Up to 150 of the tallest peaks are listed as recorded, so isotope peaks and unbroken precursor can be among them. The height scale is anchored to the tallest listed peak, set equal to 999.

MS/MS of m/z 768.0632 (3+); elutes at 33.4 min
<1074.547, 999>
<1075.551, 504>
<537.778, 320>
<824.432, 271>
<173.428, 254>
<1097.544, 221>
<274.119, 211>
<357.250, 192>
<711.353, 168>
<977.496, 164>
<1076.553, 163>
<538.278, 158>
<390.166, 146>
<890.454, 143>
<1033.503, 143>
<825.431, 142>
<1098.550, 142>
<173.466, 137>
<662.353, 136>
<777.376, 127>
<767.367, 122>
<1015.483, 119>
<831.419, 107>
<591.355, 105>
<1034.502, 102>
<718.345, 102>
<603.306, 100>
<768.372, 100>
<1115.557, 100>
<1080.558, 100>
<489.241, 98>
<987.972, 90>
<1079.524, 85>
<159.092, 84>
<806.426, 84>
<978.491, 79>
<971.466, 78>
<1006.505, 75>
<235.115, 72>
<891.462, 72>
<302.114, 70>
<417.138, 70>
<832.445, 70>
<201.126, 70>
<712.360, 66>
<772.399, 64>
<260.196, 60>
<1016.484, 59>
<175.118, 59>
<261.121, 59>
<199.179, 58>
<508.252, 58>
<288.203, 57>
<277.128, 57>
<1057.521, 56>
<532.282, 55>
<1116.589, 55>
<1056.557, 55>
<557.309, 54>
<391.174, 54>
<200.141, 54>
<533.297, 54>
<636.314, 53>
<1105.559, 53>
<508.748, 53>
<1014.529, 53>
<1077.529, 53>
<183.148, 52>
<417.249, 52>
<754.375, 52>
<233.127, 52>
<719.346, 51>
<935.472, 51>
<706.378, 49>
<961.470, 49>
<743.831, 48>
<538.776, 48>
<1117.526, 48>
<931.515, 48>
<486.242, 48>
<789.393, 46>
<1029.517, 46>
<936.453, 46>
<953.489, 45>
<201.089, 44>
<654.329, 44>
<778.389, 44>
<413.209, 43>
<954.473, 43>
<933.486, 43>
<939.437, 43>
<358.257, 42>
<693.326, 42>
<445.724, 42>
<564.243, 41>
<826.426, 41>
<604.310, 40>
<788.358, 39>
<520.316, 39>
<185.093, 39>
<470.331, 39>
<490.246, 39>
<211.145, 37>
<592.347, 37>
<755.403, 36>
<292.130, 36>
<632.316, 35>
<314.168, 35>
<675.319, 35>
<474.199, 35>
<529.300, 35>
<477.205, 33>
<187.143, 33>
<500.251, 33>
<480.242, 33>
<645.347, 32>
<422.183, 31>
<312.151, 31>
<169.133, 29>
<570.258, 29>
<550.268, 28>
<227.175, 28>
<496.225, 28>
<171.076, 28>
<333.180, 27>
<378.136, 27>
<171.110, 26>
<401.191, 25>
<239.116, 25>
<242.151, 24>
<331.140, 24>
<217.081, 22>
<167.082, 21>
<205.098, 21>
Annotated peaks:
- internal PS-18, 167.08
- y1, 175.12
- internal IP-28, 183.15
- internal PS, 185.09
- internal SI, 201.13
- internal FG, 205.10
- internal IP, 211.15
- internal FGS-18, 274.12
- b2, 277.13
- internal FGS, 292.13
- b3-18, 422.18
- y7^2, 445.72
- y8-18^2, 480.24
- y8^2, 489.24
- y4, 533.30
- y9^2, 537.78
- y9^2 13C, 538.28
- y9^2 13C2, 538.78
- b5-18, 636.31
- b5, 654.33
- y5, 662.35
- b6-18, 693.33
- b6, 711.35
- b6 13C, 712.36
- y6, 777.38
- b7-18, 806.43
- b7, 824.43
- b7 13C, 825.43
- y7, 890.45
- y7 13C, 891.46
- b8-18, 953.49
- y8, 977.50
- y8 13C, 978.49
- y9-17, 1057.52
- y9, 1074.55
- y9 13C, 1075.55
- y9 13C2, 1076.55
- b10-18, 1097.54
- b10-18 13C, 1098.55
- b10, 1115.56
Candidates, best first:
* (+42.01)-HPYTLGLFGSIPSLDEEKTR: leaning, 80%
* anything else: doubtful, 20%
Observed mass: 2301.168 Da

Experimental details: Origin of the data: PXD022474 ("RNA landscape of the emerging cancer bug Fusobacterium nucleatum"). Sample organism: Fusobacterium nucleatum subsp. nucleatum ATCC 23726. Recorded for this sample: strain: ATCC 23726. The proteins were cleaved with trypsin. The measurements used Orbitrap Fusion as the mass spectrometer and HCD for fragmentation.